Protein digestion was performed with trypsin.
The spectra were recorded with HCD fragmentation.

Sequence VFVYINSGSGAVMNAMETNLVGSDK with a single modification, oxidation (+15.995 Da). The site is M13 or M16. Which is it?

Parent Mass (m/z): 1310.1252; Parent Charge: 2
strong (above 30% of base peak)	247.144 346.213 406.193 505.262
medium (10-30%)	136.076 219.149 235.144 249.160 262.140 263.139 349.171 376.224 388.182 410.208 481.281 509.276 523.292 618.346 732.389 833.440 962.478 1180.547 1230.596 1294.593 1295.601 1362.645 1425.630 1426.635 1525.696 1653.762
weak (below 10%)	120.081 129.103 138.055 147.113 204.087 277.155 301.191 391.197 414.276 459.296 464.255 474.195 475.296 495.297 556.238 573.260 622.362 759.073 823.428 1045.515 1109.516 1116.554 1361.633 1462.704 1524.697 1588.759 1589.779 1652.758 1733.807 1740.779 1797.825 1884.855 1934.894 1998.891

The peptide is VFVYINSGSGAVMNAM(+15.99)ETNLVGSDK, with the modification on M16. The modification must be on M16, not on M13, to fit y10 at 1109.516, y11 at 1180.547 and y12 at 1294.593.

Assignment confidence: 99%
What each peak is: {"147.113": "y1", "262.140": "y2", "349.171": "y3", "406.193": "y4", "505.262": "y5", "618.346": "y6", "732.389": "y7", "833.440": "y8", "962.478": "y9", "1109.516": "y10", "1180.547": "y11", "1294.593": "y12", "1425.630": "y13", "1524.697": "y14", "1652.758": "y16", "247.144": "b2", "346.213": "b3", "509.276": "b4", "622.362": "b5", "823.428": "b7", "129.103": "y1-H2O", "388.182": "y4-H2O", "1045.515": "y10-CH4SO", "1116.554": "y11-CH4SO", "1230.596": "y12-CH4SO", "1361.633": "y13-CH4SO", "1588.759": "y16-CH4SO", "219.149": "a2", "481.281": "a4", "235.144": "internal VY-CO", "249.160": "internal YI-CO", "263.139": "internal VY", "277.155": "internal YI", "376.224": "internal VYI", "391.197": "internal YIN", "410.208": "internal FVY", "523.292": "internal FVYI", "120.081": "Imm-F", "136.076": "Imm-Y", "1295.601": "y12 13C", "1362.645": "y13-CH4SO 13C", "1426.635": "y13 13C"}